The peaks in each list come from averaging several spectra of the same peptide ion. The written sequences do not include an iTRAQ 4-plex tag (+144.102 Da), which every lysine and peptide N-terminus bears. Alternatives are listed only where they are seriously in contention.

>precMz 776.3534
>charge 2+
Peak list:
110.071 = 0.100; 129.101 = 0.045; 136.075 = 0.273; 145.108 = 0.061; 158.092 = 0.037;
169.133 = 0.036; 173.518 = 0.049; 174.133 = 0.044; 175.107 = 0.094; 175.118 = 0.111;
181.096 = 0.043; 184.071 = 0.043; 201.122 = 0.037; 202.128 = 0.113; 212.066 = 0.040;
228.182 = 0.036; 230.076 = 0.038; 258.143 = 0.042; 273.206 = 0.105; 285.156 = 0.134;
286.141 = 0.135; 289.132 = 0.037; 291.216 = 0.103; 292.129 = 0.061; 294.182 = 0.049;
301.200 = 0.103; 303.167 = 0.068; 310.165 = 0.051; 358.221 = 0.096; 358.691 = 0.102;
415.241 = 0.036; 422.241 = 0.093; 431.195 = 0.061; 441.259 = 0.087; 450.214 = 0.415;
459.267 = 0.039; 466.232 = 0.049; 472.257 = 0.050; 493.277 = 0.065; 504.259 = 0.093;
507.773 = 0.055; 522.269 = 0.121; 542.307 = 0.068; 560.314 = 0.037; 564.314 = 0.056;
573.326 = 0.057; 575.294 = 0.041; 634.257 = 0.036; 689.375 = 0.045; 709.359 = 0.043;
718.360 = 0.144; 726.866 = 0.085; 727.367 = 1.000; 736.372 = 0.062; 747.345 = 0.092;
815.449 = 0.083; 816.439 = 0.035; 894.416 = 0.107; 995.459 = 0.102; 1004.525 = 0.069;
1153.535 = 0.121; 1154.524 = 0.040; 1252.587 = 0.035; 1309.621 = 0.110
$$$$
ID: GVGTTFLS(ph)DGSMR
ID confidence: secure, 98%
PTMs: phosphorylation on S8; Matched intensity: 51%; Bonds covered: 7 of 12
Fragment assignments: cleaved tag at 145.108, y1-NH3 at 158.092, a1 at 174.133, y1 at 175.118, b1 at 202.128, internal-VGT at 258.143, a2 at 273.206, y2-NH3 at 289.132, b2 at 301.200, b3 at 358.221, b4-H2O at 441.259, y4 at 450.214, b4 at 459.267, b5-H2O at 542.307, b5 at 560.314, y6-H3PO4 at 634.257, b6-H2O at 689.375, p-H3PO4++ at 727.367, y7-H3PO4 at 747.345, y8-H3PO4 at 894.416, y9-H3PO4 at 995.459, b9-H3PO4 at 1004.525, y11-H3PO4 at 1153.535, y11-H3PO4 M+1 at 1154.524, y12-H3PO4 at 1252.587

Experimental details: Organism: Plasmodium falciparum. MS2 fragmentation method: HCD.